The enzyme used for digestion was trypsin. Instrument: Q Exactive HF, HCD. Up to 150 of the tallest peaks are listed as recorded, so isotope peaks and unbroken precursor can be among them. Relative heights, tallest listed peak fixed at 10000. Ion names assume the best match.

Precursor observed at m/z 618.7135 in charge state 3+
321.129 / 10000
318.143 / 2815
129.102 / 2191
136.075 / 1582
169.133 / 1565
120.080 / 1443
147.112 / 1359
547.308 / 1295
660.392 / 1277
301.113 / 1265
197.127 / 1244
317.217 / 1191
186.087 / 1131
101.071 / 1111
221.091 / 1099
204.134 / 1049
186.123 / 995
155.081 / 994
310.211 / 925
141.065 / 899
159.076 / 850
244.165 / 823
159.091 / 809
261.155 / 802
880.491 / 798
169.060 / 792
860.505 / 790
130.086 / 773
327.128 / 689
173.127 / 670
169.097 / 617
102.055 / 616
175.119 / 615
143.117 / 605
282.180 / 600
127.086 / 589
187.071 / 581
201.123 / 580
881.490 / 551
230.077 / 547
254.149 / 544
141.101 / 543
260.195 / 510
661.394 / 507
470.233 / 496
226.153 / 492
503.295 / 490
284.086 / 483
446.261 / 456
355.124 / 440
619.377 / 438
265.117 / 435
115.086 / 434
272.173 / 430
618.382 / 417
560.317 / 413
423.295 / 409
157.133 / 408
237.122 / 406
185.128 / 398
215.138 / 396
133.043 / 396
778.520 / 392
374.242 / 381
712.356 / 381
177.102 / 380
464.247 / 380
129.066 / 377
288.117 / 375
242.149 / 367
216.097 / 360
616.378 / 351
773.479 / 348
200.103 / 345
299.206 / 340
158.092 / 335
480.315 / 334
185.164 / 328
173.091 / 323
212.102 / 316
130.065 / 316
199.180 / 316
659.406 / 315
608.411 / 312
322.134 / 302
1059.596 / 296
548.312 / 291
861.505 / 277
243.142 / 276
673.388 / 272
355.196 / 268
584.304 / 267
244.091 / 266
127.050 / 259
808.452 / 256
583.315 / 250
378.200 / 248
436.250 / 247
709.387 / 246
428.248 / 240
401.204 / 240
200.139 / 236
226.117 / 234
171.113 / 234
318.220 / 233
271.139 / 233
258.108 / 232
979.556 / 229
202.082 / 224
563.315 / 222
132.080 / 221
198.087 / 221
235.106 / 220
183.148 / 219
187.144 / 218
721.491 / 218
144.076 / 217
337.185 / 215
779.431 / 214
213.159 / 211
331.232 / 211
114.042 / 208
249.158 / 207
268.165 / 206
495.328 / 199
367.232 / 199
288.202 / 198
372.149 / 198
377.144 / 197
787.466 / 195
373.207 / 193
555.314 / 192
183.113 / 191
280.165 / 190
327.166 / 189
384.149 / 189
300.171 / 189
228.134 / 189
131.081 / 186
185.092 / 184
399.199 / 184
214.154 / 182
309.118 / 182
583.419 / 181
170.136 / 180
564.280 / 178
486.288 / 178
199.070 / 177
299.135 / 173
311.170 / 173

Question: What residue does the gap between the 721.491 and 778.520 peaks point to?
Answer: A difference of 57.029 is observed; it matches glycine (G), residue mass 57.021.

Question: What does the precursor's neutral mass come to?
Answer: 1853.119 Da, the result of (m/z minus 1.00728) times 3.

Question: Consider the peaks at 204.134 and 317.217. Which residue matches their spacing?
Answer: Measured gap 113.083 versus residue mass 113.084: a match to leucine or isoleucine (L/I).

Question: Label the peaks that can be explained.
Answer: 129.102 [y1-H2O], 130.086 [y1-NH3], 136.075 [immonium Y], 141.101 [b2-H2O(2+)], 143.117 [a1], 147.112 [y1], 159.091 [immonium W], 171.113 [b1], 186.123 [y2-H2O], 204.134 [y2], 282.180 [b2-NH3], 299.206 [b2], 317.217 [y3], 318.220 [y3 isotope], 495.328 [b4], 503.295 [y4], 608.411 [b5], 616.378 [y5], 721.491 [b6], 778.520 [b7], 880.491 [y7], 881.490 [y7 isotope], 979.556 [y8]

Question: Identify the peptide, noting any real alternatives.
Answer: {"(cam)-IKPVLLGPVTYLWLGK": "90%"}

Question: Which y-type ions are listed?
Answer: y1, y2, y3, y4, y5, y7 and y8.